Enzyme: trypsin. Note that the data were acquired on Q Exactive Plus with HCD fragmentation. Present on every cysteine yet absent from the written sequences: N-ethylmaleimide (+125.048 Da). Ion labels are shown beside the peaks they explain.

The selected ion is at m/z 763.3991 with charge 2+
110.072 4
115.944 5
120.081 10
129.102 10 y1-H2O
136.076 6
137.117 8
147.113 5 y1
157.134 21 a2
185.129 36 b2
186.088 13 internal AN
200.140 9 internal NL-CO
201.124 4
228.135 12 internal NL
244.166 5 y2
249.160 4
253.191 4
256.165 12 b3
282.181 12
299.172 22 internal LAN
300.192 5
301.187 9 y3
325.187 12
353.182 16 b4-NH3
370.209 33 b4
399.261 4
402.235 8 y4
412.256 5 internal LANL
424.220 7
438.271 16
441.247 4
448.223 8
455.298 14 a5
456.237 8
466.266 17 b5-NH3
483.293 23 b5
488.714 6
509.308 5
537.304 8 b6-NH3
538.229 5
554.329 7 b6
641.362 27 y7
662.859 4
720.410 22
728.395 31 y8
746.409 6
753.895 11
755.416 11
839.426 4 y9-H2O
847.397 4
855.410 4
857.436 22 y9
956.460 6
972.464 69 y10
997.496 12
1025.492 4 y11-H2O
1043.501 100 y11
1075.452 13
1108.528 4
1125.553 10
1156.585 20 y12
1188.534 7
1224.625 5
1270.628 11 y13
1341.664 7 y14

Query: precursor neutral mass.
That works out to 1524.784 Da: (m/z − 1.00728) × 2.

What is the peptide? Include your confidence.
- ALANLADESPAATGPK (almost certain, 99%)

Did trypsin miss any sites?
Missed cleavages: none.

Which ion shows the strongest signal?
m/z 1043.501 is identified as y11, representing the last 11 residues (ADESPAATGPK), charge 1+.